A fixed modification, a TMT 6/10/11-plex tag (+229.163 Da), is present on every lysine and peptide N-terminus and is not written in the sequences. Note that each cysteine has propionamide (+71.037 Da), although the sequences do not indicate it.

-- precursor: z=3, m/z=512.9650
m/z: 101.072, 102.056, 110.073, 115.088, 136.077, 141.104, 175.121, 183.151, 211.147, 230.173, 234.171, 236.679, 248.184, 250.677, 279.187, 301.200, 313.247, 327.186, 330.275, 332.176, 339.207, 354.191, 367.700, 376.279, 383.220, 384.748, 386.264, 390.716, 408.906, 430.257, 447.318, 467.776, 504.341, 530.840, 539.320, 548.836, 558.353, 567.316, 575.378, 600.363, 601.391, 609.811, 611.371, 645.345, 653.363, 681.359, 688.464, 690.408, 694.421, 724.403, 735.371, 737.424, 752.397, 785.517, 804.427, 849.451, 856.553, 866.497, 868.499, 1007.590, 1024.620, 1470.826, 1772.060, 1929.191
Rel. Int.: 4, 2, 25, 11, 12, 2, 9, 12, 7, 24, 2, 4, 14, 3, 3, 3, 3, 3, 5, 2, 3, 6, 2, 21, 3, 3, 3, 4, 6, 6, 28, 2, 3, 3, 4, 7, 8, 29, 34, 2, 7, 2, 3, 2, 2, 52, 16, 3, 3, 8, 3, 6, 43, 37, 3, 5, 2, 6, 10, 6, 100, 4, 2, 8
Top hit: AEHNAPLQAK
ID confidence: 90%
Modifications: only the fixed ones
Elemental formula: C62[13C]8H115N17[15N]2O19
Calculated mass: 1535.8826 Da
Mass error: -6.1 ppm
Share of listed intensity explained: 58%
Bonds covered: 8 of 9
Species: Mus musculus
Ion assignments:
101.072: imm(Q)
102.056: imm(E)
110.073: imm(H)
183.151: int. PL-CO
211.147: int. PL
230.173: cleaved tag
332.176: b4-H2O(2+)
339.207: int. PLQ
367.700: b5-H2O(2+)
376.279: y1
384.748: y5-NH3(2+)
430.257: b2
447.318: y2
539.320: a3
558.353: y3-NH3
567.316: b3
575.378: y3
653.363: a4
681.359: b4
688.464: y4
724.403: a5
735.371: b5-NH3
752.397: b5
785.517: y5
849.451: b6
856.553: y6

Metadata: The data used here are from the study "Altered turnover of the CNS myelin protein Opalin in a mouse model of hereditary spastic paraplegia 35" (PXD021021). Source organism: Mus musculus. Recorded for this sample: material: brain myelin; mixed conditions: wild type and FA2H knockout at 6, 13 and 17 months. Digest: trypsin. The mass spectrometer used for acquisition was LTQ Orbitrap Velos. Where isotope peaks gave a fragment's charge, it was converted to its singly charged m/z.